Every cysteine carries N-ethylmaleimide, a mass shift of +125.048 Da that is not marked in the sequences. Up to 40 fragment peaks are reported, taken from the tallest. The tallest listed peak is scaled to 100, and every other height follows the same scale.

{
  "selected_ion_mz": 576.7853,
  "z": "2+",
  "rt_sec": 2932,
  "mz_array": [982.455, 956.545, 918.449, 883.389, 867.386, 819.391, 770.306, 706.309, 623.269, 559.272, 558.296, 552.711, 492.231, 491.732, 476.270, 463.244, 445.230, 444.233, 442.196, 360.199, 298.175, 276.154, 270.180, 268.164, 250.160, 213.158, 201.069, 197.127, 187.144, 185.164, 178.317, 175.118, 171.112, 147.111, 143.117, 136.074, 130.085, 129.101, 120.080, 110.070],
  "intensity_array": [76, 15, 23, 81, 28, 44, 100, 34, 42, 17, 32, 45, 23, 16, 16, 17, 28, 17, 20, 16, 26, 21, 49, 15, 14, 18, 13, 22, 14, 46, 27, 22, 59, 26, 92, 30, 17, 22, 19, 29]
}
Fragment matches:
* 147.111 = y1 +K
* 276.154 = y2 +E
* 492.231 = y4 +TD
* 623.269 = y5 +M
* 770.306 = y6 +M[Oxidation]
* 883.389 = y7 +I
* 442.196 = y7²⁺
* 982.455 = y8 +V
* 491.732 = y8²⁺
* 171.112 = b2 +GI
* 270.180 = b3 +V
* 129.101 = y1-H2O
* 130.085 = y1-NH3
* 706.309 = y6-CH4SO
* 819.391 = y7-CH4SO
* 143.117 = a2
* 185.164 = internal IV-CO
* 213.158 = internal IV
Assignment: GIVIM[Oxidation]MTDEK - secure
PTMs: oxidation on M5
Molecular formula: C48H85N11O17S2
Precursor mass error: -0.5 ppm
Bonds covered: 7 of 9
Order taken from the database: G1-I2, T7-D8

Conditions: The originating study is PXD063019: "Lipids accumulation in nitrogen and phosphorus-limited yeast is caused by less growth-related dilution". Species listed for the study: Yarrowia lipolytica and Rhodotorula toruloides. The sample: strain: IFO0880; material: cells; method: label-free data-dependent acquisition, Orbitrap Fusion Lumos. enzyme=trypsin. Fragment ions were generated by HCD.